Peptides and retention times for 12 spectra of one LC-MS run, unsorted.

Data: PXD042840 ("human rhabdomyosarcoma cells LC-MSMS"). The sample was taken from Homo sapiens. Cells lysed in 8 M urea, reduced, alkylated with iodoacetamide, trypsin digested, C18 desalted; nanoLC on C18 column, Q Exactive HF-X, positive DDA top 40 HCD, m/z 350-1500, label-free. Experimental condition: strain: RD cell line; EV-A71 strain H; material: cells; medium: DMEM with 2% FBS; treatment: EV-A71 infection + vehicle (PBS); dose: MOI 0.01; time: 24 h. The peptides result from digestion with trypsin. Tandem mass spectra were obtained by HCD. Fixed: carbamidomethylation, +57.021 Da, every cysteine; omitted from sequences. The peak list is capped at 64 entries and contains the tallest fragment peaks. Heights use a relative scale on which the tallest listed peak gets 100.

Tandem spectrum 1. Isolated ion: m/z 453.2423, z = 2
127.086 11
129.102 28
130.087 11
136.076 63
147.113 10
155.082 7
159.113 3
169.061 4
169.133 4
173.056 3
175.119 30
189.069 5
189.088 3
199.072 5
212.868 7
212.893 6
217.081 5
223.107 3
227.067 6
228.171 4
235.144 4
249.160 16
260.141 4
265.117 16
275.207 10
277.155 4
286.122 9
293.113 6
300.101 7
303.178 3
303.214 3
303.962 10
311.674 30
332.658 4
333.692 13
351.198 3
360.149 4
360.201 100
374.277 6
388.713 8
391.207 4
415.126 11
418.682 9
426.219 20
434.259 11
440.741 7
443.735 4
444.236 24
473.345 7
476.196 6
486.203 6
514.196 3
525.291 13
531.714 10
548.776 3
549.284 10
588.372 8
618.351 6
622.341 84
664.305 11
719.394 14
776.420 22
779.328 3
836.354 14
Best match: EGMDVVKK
Reliability: 0.99
Interpreted peaks:
129.102: y1-H2O
130.087: y1-NH3
147.113: y1
169.061: b2-H2O
275.207: y2
300.101: b3-H2O
351.198: y6-H2O++
374.277: y3
415.126: b4-H2O
444.236: precursor-H2O++
473.345: y4
514.196: b5-H2O
588.372: y5
Probable second peptide in the scan: MGPPVGGHR/2 at m/z 454.23, with y1 175.119, b2 189.069, b3 286.122, y4 426.219, y5 525.291, y6 622.341, y7 719.394, y8 776.420
tR = 15.6 min

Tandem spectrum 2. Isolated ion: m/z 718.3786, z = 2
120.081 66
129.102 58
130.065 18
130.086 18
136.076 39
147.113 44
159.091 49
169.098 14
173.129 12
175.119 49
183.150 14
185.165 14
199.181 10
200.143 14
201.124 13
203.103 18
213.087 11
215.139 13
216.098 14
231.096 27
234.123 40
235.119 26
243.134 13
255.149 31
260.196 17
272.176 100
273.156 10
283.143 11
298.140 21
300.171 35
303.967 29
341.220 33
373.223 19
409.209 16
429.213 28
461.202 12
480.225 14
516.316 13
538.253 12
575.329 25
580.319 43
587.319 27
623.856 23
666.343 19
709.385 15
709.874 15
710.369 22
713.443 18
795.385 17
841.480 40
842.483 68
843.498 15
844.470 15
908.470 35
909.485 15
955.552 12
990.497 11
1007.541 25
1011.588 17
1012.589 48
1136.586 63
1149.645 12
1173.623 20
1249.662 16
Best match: WLEVLEKEFDK
Reliability: 0.99
Interpreted peaks:
120.081: immonium F
129.102: y1-H2O
130.086: y1-NH3
147.113: y1
159.091: immonium W
272.176: a2
300.171: b2
409.209: y3
429.213: b3
538.253: y4
666.343: y5
709.874: precursor-NH3++
710.369: precursor-NH3++ isotope
795.385: y6
908.470: y7
1007.541: y8
1136.586: y9
1249.662: y10
tR = 60.0 min

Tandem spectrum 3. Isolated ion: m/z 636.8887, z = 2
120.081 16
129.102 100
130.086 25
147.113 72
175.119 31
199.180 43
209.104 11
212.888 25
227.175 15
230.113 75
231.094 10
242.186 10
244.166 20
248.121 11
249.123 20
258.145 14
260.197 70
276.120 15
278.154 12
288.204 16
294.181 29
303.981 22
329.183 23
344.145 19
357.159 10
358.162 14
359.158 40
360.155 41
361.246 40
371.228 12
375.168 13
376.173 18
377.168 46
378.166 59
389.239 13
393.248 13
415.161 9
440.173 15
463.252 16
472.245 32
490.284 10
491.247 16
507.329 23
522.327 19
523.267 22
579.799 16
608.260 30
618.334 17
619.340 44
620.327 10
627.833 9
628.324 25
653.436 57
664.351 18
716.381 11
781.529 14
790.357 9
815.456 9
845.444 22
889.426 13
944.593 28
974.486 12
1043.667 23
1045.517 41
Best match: TQVYKPPALKK
Reliability: 0.95
Interpreted peaks:
129.102: y1-H2O
130.086: y1-NH3
147.113: y1
230.113: b2
329.183: b3
507.329: internal PPALK
522.327: y9++
653.436: y6
781.529: y7
944.593: y8
1043.667: y9
tR = 19.5 min

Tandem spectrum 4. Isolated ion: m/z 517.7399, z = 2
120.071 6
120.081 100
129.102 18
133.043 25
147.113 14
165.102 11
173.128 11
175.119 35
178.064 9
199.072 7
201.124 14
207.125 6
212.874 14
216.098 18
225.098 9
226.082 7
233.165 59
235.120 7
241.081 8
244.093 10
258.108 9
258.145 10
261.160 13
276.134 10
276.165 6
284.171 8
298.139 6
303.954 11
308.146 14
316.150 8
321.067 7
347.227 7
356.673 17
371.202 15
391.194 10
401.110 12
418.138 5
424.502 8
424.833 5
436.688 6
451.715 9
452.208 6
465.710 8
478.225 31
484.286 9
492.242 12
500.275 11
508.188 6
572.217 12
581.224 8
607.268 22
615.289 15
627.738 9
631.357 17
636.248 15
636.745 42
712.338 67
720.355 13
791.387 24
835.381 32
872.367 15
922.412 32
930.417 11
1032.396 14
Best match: NECFLSHK
Reliability: 0.99
Interpreted peaks:
120.081: immonium F
129.102: y1-H2O
133.043: immonium C(cam)
147.113: y1
216.098: a2
226.082: b2-H2O
244.093: b2
284.171: y2
371.202: y3
451.715: y7-H2O++
452.208: y7-NH3++
484.286: y4
631.357: y5
791.387: y6
Probable second peptide in the scan: LSDLDSETR/2 at m/z 518.25, with y1 175.119, b2 201.124, y2 276.165, b3 316.150, y4 492.242, y5 607.268, y6 720.355, y7 835.381, y8 922.412
tR = 19.0 min

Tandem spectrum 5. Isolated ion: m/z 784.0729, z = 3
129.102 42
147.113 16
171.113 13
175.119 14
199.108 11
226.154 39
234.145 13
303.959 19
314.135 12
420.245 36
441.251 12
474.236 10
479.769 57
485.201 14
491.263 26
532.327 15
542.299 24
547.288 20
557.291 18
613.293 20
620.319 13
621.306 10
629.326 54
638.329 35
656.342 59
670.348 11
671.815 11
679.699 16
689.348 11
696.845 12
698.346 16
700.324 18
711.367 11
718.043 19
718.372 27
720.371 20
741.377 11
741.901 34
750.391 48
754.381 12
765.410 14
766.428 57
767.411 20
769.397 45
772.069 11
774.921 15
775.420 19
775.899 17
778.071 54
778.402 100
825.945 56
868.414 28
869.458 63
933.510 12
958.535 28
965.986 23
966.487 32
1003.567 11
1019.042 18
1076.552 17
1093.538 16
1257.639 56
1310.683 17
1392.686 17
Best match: TPDGNKSPAPKPSDLRPGDVSSK
Reliability: 0.99
Interpreted peaks:
129.102: y1-H2O
147.113: y1
171.113: a2
199.108: b2
226.154: internal PK
234.145: y2
314.135: b3
420.245: y4
474.236: b10-H2O++
479.769: y9++
485.201: b5
547.288: b11++
613.293: b6
620.319: y12-H2O++
629.326: y12++
679.699: y20+++
689.348: y7
696.845: b14++
700.324: b7
718.043: y21+++
718.372: y21+++ isotope
741.901: y14++
750.391: y22+++
778.071: precursor-H2O+++
778.402: precursor-NH3+++
825.945: y16++
868.414: b9
869.458: y17++
933.510: y18++
958.535: y9
965.986: b19++
966.487: b19++ isotope
1019.042: y20++
1076.552: y21++
1093.538: b22-H2O++
1257.639: y12
1392.686: b14
tR = 19.5 min

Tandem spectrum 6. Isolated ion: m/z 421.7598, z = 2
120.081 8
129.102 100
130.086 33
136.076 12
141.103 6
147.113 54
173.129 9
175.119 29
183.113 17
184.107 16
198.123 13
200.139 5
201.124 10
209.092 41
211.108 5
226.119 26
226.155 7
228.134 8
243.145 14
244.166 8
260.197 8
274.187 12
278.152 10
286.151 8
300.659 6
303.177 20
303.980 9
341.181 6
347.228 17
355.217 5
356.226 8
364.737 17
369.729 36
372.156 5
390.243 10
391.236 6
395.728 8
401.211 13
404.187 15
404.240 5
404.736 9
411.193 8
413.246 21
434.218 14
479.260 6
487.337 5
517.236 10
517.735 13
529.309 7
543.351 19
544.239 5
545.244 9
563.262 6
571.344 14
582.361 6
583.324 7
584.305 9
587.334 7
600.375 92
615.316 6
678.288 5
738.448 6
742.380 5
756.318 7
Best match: NKGPVSIK
Reliability: 0.99
Interpreted peaks:
129.102: y1-H2O
130.086: y1-NH3
147.113: y1
226.119: b2-NH3
243.145: b2
260.197: y2
341.181: internal GPVS
347.228: y3
356.226: y7-NH3++
364.737: y7++
413.246: precursor-NH3++
479.260: b5-NH3
543.351: y5
582.361: y6-H2O
583.324: b6
600.375: y6
tR = 14.8 min

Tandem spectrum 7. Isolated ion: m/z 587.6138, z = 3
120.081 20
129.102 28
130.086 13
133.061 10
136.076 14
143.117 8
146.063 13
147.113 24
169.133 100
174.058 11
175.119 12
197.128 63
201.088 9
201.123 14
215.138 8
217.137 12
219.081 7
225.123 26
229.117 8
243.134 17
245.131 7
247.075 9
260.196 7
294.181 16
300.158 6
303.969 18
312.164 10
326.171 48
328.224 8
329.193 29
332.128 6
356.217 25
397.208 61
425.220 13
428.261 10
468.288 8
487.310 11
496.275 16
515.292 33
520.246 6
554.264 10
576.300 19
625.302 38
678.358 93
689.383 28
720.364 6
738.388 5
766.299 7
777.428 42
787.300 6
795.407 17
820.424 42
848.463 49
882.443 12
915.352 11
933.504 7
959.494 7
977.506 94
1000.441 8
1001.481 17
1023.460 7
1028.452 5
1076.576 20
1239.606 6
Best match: MDFKEDLSGIAEMFK
Reliability: 0.99
Interpreted peaks:
120.081: immonium F
129.102: y1-H2O
130.086: y1-NH3
147.113: y1
219.081: a2
247.075: b2
294.181: y2
332.128: internal AEM
425.220: y3
554.264: y4
625.302: y5
720.364: y6-H2O
738.388: y6
766.299: b6
795.407: y7
882.443: y8
977.506: y9-H2O
1023.460: b9
1239.606: y11
tR = 69.3 min

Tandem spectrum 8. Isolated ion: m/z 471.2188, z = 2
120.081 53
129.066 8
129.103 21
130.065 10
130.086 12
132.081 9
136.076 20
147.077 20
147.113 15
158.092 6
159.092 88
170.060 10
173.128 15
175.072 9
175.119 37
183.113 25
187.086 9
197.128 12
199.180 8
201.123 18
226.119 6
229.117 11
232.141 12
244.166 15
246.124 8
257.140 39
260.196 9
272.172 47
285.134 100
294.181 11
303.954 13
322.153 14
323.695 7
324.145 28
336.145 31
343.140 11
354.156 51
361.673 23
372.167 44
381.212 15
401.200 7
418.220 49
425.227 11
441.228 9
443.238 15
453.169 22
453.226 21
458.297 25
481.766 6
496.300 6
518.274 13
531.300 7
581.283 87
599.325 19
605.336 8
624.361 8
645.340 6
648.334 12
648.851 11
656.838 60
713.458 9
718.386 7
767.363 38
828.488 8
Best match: SSWYWGR
Reliability: 0.99
Interpreted peaks:
136.076: immonium Y
147.077: a2
158.092: y1-NH3
159.092: immonium W
175.072: b2
175.119: y1
232.141: y2
343.140: b3-H2O
418.220: y3
581.283: y4
767.363: y5
tR = 40.8 min

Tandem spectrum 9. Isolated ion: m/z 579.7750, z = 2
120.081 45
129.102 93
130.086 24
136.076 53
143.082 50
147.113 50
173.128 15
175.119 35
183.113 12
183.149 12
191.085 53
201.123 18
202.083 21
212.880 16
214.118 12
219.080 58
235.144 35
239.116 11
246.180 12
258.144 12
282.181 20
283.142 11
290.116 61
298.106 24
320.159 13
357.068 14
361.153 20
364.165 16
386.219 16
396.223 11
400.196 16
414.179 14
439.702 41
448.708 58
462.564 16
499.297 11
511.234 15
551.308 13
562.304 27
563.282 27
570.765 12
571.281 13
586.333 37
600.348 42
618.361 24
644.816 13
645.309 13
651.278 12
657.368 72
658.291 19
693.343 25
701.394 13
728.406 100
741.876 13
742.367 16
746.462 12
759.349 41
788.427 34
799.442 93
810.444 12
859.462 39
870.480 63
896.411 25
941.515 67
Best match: YVHTFFGCK
Reliability: 0.99
Interpreted peaks:
120.081: immonium F
129.102: y1-H2O
130.086: y1-NH3
136.076: immonium Y
147.113: y1
235.144: a2
290.116: y2-NH3
364.165: y3
400.196: b3
439.702: y7-H2O++
448.708: y7++
511.234: y4
570.765: precursor-H2O++
759.349: y6
896.411: y7
Probable second peptide in the scan: LSVASTPISQR/2 at m/z 579.83, with y1 175.119, b2 201.123, y5 600.348, y6 701.394, y7 788.427, y8 859.462
tR = 30.4 min

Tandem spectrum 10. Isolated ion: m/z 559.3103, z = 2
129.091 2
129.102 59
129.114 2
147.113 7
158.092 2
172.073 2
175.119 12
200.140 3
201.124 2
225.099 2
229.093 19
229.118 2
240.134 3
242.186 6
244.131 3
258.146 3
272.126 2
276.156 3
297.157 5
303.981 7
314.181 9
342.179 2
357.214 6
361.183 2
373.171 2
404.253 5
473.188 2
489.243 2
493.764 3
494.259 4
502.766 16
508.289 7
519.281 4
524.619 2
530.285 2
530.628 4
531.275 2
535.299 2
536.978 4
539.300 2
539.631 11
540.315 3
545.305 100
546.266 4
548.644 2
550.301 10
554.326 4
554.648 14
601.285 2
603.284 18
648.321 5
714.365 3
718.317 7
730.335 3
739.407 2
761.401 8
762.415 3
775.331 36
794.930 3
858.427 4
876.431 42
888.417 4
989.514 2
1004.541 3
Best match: LKDLEDKEK
Reliability: 0.99
Interpreted peaks:
129.102: y1-H2O
147.113: y1
242.186: b2
258.146: y2-H2O
276.156: y2
357.214: b3
373.171: internal EDK
404.253: y3
473.188: internal DLED
493.764: y8-H2O++
494.259: y8-NH3++
502.766: y8++
519.281: y4
550.301: precursor-H2O++
648.321: y5
714.365: b6
761.401: y6
858.427: y7-H2O
876.431: y7
Probable second peptide in the scan: GGNIGDGGGAADR/2 at m/z 558.76, with y1 175.119, b3 229.093, b4 342.179, y3 361.183, y5 489.243, y6 546.266, y7 603.284, y8 718.317, y9 775.331, y10 888.417
tR = 12.2 min

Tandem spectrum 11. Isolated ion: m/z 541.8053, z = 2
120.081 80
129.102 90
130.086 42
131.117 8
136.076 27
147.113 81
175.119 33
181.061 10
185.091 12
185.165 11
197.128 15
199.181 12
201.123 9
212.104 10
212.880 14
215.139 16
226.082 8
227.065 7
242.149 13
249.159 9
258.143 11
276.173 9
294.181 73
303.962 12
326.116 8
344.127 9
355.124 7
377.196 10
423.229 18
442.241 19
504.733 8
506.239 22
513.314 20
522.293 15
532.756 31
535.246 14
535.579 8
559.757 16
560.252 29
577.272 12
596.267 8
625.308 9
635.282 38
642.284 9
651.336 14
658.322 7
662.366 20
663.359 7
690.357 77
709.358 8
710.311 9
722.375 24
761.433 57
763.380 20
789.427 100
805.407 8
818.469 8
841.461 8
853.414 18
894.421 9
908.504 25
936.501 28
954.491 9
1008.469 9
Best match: FRDASLVFK
Reliability: 0.98
Interpreted peaks:
120.081: immonium F
129.102: y1-H2O
130.086: y1-NH3
147.113: y1
201.123: internal SL
276.173: y2-H2O
294.181: y2
560.252: b5-NH3
577.272: b5
662.366: a6
690.357: b6
761.433: a7
789.427: b7
908.504: a8
936.501: b8
tR = 34.6 min

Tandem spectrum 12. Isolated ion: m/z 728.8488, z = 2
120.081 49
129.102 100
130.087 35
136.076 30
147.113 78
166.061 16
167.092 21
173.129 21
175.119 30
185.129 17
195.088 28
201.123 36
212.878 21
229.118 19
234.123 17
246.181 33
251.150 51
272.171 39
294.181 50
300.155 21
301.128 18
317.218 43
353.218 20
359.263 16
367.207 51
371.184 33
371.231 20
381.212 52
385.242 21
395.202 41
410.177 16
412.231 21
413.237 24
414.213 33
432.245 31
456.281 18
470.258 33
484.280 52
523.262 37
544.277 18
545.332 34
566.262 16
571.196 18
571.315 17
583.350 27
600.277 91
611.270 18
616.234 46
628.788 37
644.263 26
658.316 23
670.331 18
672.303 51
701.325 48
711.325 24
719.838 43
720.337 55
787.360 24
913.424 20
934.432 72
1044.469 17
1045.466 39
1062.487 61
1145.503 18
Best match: LSGHQFENYSFK
Reliability: 0.99
Interpreted peaks:
120.081: immonium F
129.102: y1-H2O
130.087: y1-NH3
136.076: immonium Y
147.113: y1
167.092: internal GH-CO
173.129: a2
195.088: internal GH
201.123: b2
294.181: y2
367.207: a4
381.212: y3
395.202: b4
410.177: internal SGHQ
523.262: b5
544.277: y4
600.277: y9++
628.788: y10++
658.316: y5
670.331: b6
672.303: y11++
719.838: precursor-H2O++
720.337: precursor-NH3++
787.360: y6
913.424: b8
934.432: y7
1044.469: y8-H2O
1045.466: y8-NH3
1062.487: y8
1145.503: b10-H2O
tR = 31.3 min